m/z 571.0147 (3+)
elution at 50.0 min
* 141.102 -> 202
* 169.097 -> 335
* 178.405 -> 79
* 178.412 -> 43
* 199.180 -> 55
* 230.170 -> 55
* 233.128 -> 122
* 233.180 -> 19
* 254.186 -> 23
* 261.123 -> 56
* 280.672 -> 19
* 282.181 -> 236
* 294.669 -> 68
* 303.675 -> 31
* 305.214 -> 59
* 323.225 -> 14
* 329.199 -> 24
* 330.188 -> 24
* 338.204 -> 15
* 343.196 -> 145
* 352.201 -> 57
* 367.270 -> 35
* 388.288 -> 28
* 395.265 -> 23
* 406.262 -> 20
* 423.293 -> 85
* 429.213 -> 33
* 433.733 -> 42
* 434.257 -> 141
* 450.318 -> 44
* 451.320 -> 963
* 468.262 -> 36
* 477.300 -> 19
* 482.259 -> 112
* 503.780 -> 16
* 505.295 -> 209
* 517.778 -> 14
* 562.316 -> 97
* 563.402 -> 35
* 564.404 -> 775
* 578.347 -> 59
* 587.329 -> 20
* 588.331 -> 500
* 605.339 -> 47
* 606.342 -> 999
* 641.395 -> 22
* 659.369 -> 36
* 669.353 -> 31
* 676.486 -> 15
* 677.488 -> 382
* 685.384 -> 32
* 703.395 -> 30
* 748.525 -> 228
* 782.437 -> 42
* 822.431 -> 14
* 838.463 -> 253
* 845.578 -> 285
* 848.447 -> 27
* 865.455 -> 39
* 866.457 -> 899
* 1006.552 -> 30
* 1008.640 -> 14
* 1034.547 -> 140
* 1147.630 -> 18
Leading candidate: [+304.2071]-EATPYPALIK[+304.2071]
Certainty: 99%
Modifications: a TMTpro tag on the N-terminus and a TMTpro tag on K10
Cleavages seen: 9 of 9
From protein: Insulin-degrading enzyme (IDE, P14735)
Position in protein: 543-552
Species: Homo sapiens
Measured neutral mass: 1710.022 Da
Marked peaks:
mz,ion
451.320,y1
564.404,y2
677.488,y3
748.525,y4
845.578,y5
423.293,y5++
1008.640,y6
434.257,b1
505.295,b2
606.342,b3
703.395,b4
866.457,b5
1034.547,b7
1147.630,b8
588.331,b3-H2O
685.384,b4-H2O
848.447,b5-H2O
406.262,a1
477.300,a2
578.347,a3
838.463,a5
1006.552,a7
141.102,internal PA-CO
169.097,internal PA
233.128,internal PY-CO
261.123,internal PY
282.181,internal PAL
395.265,internal PALI
429.213,internal PYPA
305.214,intact tag

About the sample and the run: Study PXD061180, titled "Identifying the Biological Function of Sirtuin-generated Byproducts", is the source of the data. Organism of origin: Homo sapiens. Sample conditions: strain: HCT116; material: cell lysate; extract: soluble fraction after 48-58 °C heat gradient; multiplexed treatments: water control, O-acetyl-ADP-ribose, ADP-ribose, nicotinamide, NAD, AMP (1 mM each). The sample was digested using trypsin. Acquisition: HCD on Orbitrap Fusion Lumos.